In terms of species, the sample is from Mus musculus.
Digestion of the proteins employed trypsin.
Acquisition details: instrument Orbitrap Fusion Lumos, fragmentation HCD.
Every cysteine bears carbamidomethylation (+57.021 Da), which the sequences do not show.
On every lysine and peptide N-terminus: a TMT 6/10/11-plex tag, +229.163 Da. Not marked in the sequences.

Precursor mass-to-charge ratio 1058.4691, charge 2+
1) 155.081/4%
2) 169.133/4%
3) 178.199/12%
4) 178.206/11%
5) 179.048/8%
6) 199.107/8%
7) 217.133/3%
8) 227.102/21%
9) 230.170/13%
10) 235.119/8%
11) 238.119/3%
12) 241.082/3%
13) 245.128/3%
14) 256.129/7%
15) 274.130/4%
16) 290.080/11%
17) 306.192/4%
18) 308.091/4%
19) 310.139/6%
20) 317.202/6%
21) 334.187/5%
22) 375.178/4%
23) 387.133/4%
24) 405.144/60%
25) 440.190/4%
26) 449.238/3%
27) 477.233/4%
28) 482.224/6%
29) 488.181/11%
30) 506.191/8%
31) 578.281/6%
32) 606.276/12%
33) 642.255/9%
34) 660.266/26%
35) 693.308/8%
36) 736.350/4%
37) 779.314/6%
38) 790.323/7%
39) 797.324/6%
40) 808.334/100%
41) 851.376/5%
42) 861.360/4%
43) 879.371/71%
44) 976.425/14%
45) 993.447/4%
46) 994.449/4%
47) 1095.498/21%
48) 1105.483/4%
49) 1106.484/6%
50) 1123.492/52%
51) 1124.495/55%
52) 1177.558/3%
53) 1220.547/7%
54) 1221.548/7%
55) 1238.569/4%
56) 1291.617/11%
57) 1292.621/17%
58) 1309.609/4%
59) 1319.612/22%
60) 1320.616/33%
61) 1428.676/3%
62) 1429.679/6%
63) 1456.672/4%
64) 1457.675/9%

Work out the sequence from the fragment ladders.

The neutral mass is 2114.924 Da for the 2+ precursor at m/z 1058.4691.

Reading from the C-terminal end, the y series starts at water plus a proton (19.018):
y1 179.048: +160.030 = C(+57.02)
y2 308.091: +129.043 = E
y3 405.144: +97.053 = P
y4 506.191: +101.047 = T
y6 660.266: +154.075 = possibly G + P
y7 797.324: +137.058 = H
y9 993.447: +196.123 = possibly P + V
Between the last y ion and the whole peptide (MH+): 1122.48 = a gap that this step does not resolve

b ions, from the N-terminus, starting at a proton (1.007):
b1 317.202: +316.195 = S with the terminal +229.16
b2 477.233: +160.031 = C(+57.02)
b3 606.276: +129.043 = E
b4 693.308: +87.032 = S
b5 808.334: +115.026 = D
b6 879.371: +71.037 = A
b7 976.425: +97.054 = P
b8 1123.492: +147.067 = F
b9 1220.547: +97.055 = P
b10 1319.612: +99.065 = V
b11 1456.672: +137.060 = H

Together the steps give SCESDAPFPVH[gap 154.075]TPEC, with each open stretch written as its mass.

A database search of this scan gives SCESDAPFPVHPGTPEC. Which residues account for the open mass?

- PG: calculated 154.074, observed 154.075
Whole peptide: calculated 2114.924 Da, measured 2114.924.

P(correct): 0.99
Ions assigned:
179.05: y1
308.09: y2
405.14: y3
506.19: y4
660.27: y6
797.32: y7
993.45: y9
317.20: b1
477.23: b2
606.28: b3
693.31: b4
808.33: b5
879.37: b6
976.43: b7
1123.49: b8
1220.55: b9
1319.61: b10
1456.67: b11
290.08: y2-H2O
387.13: y3-H2O
488.18: y4-H2O
642.26: y6-H2O
779.31: y7-H2O
790.32: b5-H2O
861.36: b6-H2O
1105.48: b8-H2O
449.24: a2
578.28: a3
851.38: a6
1095.50: a8
1291.62: a10
1428.68: a11
155.08: internal PG
199.11: internal TP
217.13: internal PF-CO
227.10: internal PE
235.12: internal HP
238.12: internal PGT-H2O
245.13: internal PF
256.13: internal PGT
334.19: internal PVH
482.22: internal PGTPE
230.17: intact tag
994.45: y9 iso1
1124.50: b8 iso1
1221.55: b9 iso1
1292.62: a10 iso1
1320.62: b10 iso1